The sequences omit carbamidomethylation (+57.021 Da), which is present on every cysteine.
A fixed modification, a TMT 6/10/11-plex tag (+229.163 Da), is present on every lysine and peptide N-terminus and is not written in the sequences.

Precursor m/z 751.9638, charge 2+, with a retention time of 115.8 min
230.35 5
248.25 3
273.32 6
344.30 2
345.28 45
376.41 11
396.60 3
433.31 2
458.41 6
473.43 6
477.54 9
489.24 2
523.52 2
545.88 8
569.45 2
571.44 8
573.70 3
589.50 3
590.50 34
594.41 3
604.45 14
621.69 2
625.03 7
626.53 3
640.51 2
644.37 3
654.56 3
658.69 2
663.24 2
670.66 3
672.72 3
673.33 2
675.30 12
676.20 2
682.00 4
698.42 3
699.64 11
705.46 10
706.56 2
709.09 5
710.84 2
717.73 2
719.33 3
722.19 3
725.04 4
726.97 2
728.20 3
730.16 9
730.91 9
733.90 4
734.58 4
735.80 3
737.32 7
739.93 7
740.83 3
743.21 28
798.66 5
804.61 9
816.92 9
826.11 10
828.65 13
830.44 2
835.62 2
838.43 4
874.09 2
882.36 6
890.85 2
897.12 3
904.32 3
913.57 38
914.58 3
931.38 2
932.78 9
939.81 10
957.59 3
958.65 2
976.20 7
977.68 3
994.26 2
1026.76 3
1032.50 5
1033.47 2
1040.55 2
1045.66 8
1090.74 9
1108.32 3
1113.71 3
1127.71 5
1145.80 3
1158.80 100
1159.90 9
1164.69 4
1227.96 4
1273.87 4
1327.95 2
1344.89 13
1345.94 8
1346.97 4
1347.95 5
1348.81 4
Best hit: N(deam)LLQVDLTK, probability 0.98
Formula: C62[13C]8H121N13[15N]2O20
Calculated monoisotopic mass: 1501.9121 Da
Mass error: +0.6 ppm
Neutral mass: 1501.913 Da
Interpreted peaks:
- 376.41: y1
- 477.54: y2
- 590.50: y3
- 705.46: y4
- 804.61: y5
- 932.78: y6
- 1045.66: y7
- 1158.80: y8
- 345.28: b1
- 458.41: b2
- 571.44: b3
- 699.64: b4
- 798.66: b5
- 913.57: b6
- 1026.76: b7
- 1127.71: b8
- 743.21: parent-H2O^2
- 706.56: y4 M+1
- 1159.90: y8 M+1

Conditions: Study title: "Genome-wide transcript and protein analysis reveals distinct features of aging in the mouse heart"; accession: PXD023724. Organism of origin: Mus musculus. The digestion used trypsin. Instrument = Orbitrap Fusion; fragmentation = CID. Fragments were measured at unit resolution, so match them within 0.5 m/z.